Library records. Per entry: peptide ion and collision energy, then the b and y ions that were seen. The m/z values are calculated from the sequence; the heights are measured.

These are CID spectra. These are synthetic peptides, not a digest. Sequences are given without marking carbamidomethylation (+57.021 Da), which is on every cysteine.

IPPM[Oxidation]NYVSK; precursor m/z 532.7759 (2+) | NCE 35
211.144 = 6% <b2>; 427.707 = 16% <y7^2>; 476.234 = 100% <y8^2>; 831.407 = 1% <b7>; 854.408 = 44% <y7>; 951.460 = 1% <y8>

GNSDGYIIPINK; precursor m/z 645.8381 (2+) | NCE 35
261.156 = 2% <y2>; 374.240 = 2% <y3>; 471.293 = 100% <y4>; 560.306 = 2% <y10^2>; 584.377 = 22% <y5>; 594.215 = 6% <b6>
697.461 = 19% <y6>; 707.299 = 5% <b7>; 820.384 = 33% <b8>; 860.524 = 3% <y7>; 917.545 = 6% <y8>; 1030.520 = 2% <b10>
1032.572 = 2% <y9>; 1119.604 = 2% <y10>; 1144.563 = 2% <b11>

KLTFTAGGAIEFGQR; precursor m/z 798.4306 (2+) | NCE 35
242.186 = 3% <b2>; 303.178 = 2% <y2>; 343.234 = 4% <b3>; 360.199 = 6% <y3>; 410.719 = 1% <y7^2>; 424.237 = 1% <b9^2>
467.741 = 2% <y9^2>; 490.302 = 9% <b4>; 503.259 = 2% <y10^2>; 507.267 = 34% <y4>; 545.301 = 2% <b11^2>; 553.783 = 2% <y11^2>
591.350 = 7% <b5>; 618.835 = 6% <b12^2>; 627.317 = 3% <y12^2>; 636.310 = 25% <y5>; 647.346 = 2% <b13^2>; 662.387 = 19% <b6>
677.841 = 3% <y13^2>; 711.375 = 5% <b14^2>; 719.409 = 12% <b7>; 734.383 = 9% <y14^2>; 749.394 = 23% <y6>; 776.430 = 32% <b8>
820.431 = 14% <y7>; 847.467 = 11% <b9>; 877.453 = 33% <y8>; 934.474 = 100% <y9>; 960.551 = 13% <b10>; 1005.511 = 66% <y10>
1089.594 = 22% <b11>; 1106.559 = 53% <y11>; 1236.662 = 7% <b12>; 1253.627 = 25% <y12>; 1293.684 = 3% <b13>; 1354.675 = 41% <y13>
1421.742 = 7% <b14>; 1467.759 = 10% <y14>

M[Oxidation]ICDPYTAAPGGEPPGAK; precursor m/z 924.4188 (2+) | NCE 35
372.224 = 2% <y4>; 421.157 = 4% <b3>; 469.277 = 29% <y5>; 536.184 = 14% <b4>; 598.320 = 2% <y6>; 633.237 = 1% <b5>
655.341 = 3% <y7>; 656.830 = 2% <y14^2>; 712.362 = 2% <y8>; 714.344 = 1% <y15^2>; 794.359 = 9% <y16^2>; 796.300 = 10% <b6>
809.415 = 100% <y9>; 850.901 = 2% <y17^2>; 880.452 = 50% <y10>; 897.348 = 16% <b7>; 951.489 = 20% <y11>; 968.385 = 28% <b8>
1039.422 = 63% <b9>; 1052.537 = 16% <y12>; 1136.475 = 1% <b10>; 1215.600 = 2% <y13>; 1250.518 = 2% <b12>; 1312.653 = 33% <y14>
1379.561 = 23% <b13>; 1427.680 = 8% <y15>; 1476.613 = 2% <b14>; 1587.711 = 5% <y16>; 1701.725 = 2% <b17>

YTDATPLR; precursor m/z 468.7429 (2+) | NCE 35
175.119 = 2% <y1>; 265.118 = 43% <b2>; 288.203 = 2% <y2>; 380.145 = 10% <b3>; 385.256 = 34% <y3>; 387.211 = 4% <y7^2>
451.182 = 30% <b4>; 486.303 = 31% <y4>; 552.230 = 11% <b5>; 557.341 = 13% <y5>; 672.367 = 100% <y6>; 773.415 = 7% <y7>

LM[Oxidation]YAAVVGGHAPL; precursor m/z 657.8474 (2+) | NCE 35
229.155 = 18% <y2>; 261.127 = 13% <b2>; 300.192 = 6% <y3>; 375.219 = 1% <y8^2>; 410.737 = 3% <y9^2>; 424.190 = 13% <b3>
437.251 = 4% <y4>; 446.256 = 1% <y10^2>; 494.272 = 14% <y5>; 495.227 = 16% <b4>; 508.255 = 5% <b10^2>; 527.788 = 100% <y11^2>
543.774 = 18% <b11^2>; 551.294 = 65% <y6>; 566.264 = 21% <b5>; 592.300 = 47% <b12^2>; 601.305 = 41% <y12^2>; 650.362 = 31% <y7>
665.333 = 16% <b6>; 749.430 = 35% <y8>; 764.401 = 41% <b7>; 820.468 = 37% <y9>; 821.423 = 24% <b8>; 878.444 = 3% <b9>
891.505 = 25% <y10>; 1015.503 = 11% <b10>; 1054.568 = 79% <y11>; 1086.540 = 48% <b11>; 1183.593 = 1% <b12>

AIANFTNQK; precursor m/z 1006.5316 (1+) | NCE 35
370.208 = 4% <b4>; 389.214 = 29% <y3>; 490.262 = 53% <y4>; 517.277 = 20% <b5>; 618.325 = 9% <b6>; 637.330 = 41% <y5>
732.367 = 16% <b7>; 751.373 = 63% <y6>; 822.410 = 100% <y7>; 860.426 = 37% <b8>; 935.495 = 4% <y8>

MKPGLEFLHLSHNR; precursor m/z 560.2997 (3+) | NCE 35
260.143 = 5% <b2>; 513.253 = 2% <y4>; 661.852 = 1% <y11^2>; 710.378 = 100% <y12^2>; 774.426 = 1% <y13^2>

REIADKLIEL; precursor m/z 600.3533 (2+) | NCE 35
261.145 = 8% <y2>; 286.151 = 7% <b2>; 357.201 = 3% <b6^2>; 374.229 = 8% <y3>; 399.235 = 21% <b3>; 413.743 = 26% <b7^2>
457.781 = 2% <y8^2>; 470.272 = 100% <b4>; 487.313 = 7% <y4>; 522.303 = 6% <y9^2>; 534.806 = 86% <b9^2>; 585.299 = 64% <b5>
615.408 = 14% <y5>; 713.394 = 41% <b6>; 730.435 = 5% <y6>; 801.472 = 2% <y7>; 826.478 = 51% <b7>; 914.556 = 2% <y8>
939.562 = 79% <b8>; 1043.598 = 3% <y9>; 1068.605 = 3% <b9>

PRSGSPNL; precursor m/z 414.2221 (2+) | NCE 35
132.102 = 4% <y1>; 246.145 = 3% <y2>; 254.161 = 7% <b2>; 291.653 = 16% <b6^2>; 341.193 = 1% <b3>; 343.198 = 34% <y3>
348.675 = 100% <b7^2>; 398.215 = 4% <b4>; 430.230 = 2% <y4>; 485.247 = 45% <b5>; 574.283 = 5% <y6>; 582.299 = 3% <b6>
696.342 = 26% <b7>

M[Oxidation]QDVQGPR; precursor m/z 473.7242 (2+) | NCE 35
175.119 = 3% <y1>; 272.172 = 15% <y2>; 276.101 = 28% <b2>; 329.193 = 92% <y3>; 391.128 = 23% <b3>; 457.252 = 58% <y4>
490.197 = 27% <b4>; 556.320 = 39% <y5>; 618.255 = 21% <b5>; 671.347 = 100% <y6>; 675.277 = 5% <b6>; 772.329 = 1% <b7>
799.406 = 7% <y7>

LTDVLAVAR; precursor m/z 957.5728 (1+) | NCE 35
416.262 = 1% <y4>; 429.234 = 2% <b4>; 529.346 = 3% <y5>; 542.318 = 2% <b5>; 613.356 = 7% <b6>; 628.414 = 100% <y6>
712.424 = 4% <b7>; 743.441 = 8% <y7>; 783.461 = 1% <b8>; 844.489 = 2% <y8>